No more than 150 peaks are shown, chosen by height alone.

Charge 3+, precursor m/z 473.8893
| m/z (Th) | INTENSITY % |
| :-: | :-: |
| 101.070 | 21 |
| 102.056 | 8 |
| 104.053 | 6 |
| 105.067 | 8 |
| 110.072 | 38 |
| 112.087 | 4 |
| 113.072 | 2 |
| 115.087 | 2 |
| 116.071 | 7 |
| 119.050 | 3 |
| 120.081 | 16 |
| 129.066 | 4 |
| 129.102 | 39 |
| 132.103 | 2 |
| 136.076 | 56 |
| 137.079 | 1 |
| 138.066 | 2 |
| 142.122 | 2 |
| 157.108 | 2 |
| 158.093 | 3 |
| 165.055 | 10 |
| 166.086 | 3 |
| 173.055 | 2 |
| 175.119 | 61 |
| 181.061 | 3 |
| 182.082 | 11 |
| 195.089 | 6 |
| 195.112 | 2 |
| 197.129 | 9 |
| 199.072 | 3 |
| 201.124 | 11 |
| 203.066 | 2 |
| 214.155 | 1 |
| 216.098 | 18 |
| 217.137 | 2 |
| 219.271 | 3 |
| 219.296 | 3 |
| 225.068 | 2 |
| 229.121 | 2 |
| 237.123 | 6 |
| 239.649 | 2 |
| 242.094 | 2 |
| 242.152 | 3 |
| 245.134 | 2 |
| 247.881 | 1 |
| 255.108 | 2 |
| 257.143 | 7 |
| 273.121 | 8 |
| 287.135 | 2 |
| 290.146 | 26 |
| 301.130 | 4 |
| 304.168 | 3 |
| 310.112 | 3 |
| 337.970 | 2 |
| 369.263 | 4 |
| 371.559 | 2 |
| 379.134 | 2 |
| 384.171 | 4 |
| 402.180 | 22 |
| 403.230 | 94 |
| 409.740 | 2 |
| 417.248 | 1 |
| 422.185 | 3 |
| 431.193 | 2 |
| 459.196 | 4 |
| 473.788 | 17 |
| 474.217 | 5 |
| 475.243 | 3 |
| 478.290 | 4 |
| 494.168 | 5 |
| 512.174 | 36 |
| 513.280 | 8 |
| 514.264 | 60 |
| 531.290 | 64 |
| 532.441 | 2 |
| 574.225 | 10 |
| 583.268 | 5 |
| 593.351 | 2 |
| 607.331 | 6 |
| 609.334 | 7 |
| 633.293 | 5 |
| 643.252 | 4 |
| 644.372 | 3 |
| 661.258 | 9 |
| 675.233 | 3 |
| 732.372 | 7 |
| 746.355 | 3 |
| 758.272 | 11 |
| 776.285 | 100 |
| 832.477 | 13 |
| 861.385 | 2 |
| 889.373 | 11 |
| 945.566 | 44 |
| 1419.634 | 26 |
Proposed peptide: TYHGDSDLQLDR
Reliability: 0.99
Other possibilities: none found
Molecular formula: C59H90N18O23; Theoretical neutral mass: 1418.6426 Da; Backbone bonds with an ion: 9 of 11; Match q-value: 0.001; Species: Homo sapiens; Observed mass: 1418.646 Da; Order not fixed by the main ion series: T1-H3
Marked peaks:
- 175.119: y1 +R
- 290.146: y2 +D
- 403.230: y3 +L
- 531.290: y4 +Q
- 644.372: y5 +L
- 402.180: b3 +TYH
- 459.196: b4 +G
- 574.225: b5 +D
- 661.258: b6 +S
- 776.285: b7 +D
- 889.373: b8 +L
- 157.108: y1-H2O
- 158.093: y1-NH3
- 273.121: y2-NH3
- 513.280: y4-H2O
- 514.264: y4-NH3
- 257.143: y4-H2O++
- 384.171: b3-H2O
- 643.252: b6-H2O
- 758.272: b7-H2O
- 237.123: a2
- 173.055: int(GD)
- 195.089: int(HG)
- 201.124: int(DL-CO)
- 203.066: int(DS)
- 214.155: int(LQ-CO)
- 229.121: int(DL)
- 242.152: int(LQ)
- 301.130: int(YH)
- 310.112: int(HGD)
- 101.070: imm(Q)
- 110.072: imm(H)
- 112.087: imm(R-NH3)
- 136.076: imm(Y)
- 137.079: imm(Y) iso1

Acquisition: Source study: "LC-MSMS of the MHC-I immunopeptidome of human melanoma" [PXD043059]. Species of origin: Homo sapiens. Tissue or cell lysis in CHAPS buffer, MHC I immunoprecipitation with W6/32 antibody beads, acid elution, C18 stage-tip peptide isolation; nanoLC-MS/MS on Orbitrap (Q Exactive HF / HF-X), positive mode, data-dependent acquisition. Recorded for this sample: extract: MHC class I immunoprecipitated peptides. A protease was not used on the sample before the peptides were measured.